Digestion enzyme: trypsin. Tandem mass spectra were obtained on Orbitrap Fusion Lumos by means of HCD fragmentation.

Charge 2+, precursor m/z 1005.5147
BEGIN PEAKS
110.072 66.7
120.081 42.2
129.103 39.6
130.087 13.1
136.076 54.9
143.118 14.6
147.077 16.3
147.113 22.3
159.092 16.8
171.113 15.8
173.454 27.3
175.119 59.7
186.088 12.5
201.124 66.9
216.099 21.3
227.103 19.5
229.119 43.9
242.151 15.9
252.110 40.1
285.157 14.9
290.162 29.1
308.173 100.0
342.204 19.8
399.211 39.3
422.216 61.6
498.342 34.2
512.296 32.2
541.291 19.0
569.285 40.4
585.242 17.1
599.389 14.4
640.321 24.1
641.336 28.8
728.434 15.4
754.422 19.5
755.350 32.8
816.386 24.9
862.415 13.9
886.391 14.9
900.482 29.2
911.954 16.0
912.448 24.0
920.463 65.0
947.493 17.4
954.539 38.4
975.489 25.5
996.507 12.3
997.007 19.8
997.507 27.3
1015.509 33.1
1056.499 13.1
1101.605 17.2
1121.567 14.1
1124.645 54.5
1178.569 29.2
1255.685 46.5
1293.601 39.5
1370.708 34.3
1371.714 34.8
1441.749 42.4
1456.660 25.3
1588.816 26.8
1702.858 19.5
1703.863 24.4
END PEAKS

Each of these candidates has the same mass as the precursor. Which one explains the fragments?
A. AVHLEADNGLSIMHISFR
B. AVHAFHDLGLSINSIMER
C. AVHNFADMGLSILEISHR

AVHNFADMGLSILEISHR, labeled C. Ion matches (b and y): 5 for A, 5 for B and 21 for C.

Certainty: 0.99
Explained peaks:
immonium H: 110.072
immonium F: 120.081
a2: 143.118
b2: 171.113
y1: 175.119
LS internal: 201.124
HN internal: 252.110
b3-H2O: 290.162
b3: 308.173
y3: 399.211
b4: 422.216
y4: 512.296
a5: 541.291
b5: 569.285
b6: 640.321
y5: 641.336
y6: 754.422
b7: 755.350
b8: 886.391
y16-NH3++: 911.954
y16-NH3++ iso1: 912.448
y16++: 920.463
y8: 954.539
prec-H2O++: 996.507
prec-NH3++: 997.007
prec-NH3++ iso1: 997.507
b10: 1056.499
y10: 1124.645
y11: 1255.685
y12: 1370.708
y12 iso1: 1371.714
y13: 1441.749
y14: 1588.816
y15: 1702.858
y15 iso1: 1703.863